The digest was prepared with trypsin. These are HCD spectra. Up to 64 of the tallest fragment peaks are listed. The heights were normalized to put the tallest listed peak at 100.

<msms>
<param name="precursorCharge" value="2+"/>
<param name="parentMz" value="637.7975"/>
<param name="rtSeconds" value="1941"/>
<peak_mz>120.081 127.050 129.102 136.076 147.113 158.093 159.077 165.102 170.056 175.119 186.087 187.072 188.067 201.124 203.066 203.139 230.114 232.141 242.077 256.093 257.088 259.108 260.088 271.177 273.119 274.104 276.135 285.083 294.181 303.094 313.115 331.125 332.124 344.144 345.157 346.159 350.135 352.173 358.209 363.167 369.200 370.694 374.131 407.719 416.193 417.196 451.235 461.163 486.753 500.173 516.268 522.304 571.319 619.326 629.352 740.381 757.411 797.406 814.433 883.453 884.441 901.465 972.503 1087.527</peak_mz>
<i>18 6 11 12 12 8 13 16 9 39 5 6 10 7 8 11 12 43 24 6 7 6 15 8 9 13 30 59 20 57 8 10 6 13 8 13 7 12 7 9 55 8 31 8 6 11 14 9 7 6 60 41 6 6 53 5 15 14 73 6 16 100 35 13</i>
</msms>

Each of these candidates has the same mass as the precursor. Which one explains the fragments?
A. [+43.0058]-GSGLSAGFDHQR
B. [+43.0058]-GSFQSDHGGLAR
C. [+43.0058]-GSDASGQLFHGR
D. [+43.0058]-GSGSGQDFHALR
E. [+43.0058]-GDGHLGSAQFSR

C ([+43.0058]-GSDASGQLFHGR). b and y ion matches: 3 for A, 3 for B, 17 for C, 4 for D and 1 for E.

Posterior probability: 99%
Ion assignments: immonium F = 120.08; y1-NH3 = 158.09; int AS = 159.08; b2-H2O = 170.06; y1 = 175.12; int GQ = 186.09; int DA = 187.07; b2 = 188.07; int SD = 203.07; y2 = 232.14; int SDA-H2O = 256.09; int SGQ = 273.12; int SDA = 274.10; b3-H2O = 285.08; b3 = 303.09; int DASG = 331.13; y3-NH3 = 352.17; y3 = 369.20; y6-NH3 2+ = 370.69; b4 = 374.13; y7 2+ = 407.72; y8 2+ = 451.24; b5 = 461.16; y9 2+ = 486.75; b6-H2O = 500.17; y4 = 516.27; y5 = 629.35; y6-NH3 = 740.38; y6 = 757.41; y7-NH3 = 797.41; y7 = 814.43; y8-H2O = 883.45; y8-NH3 = 884.44; y8 = 901.47; y9 = 972.50; y10 = 1087.53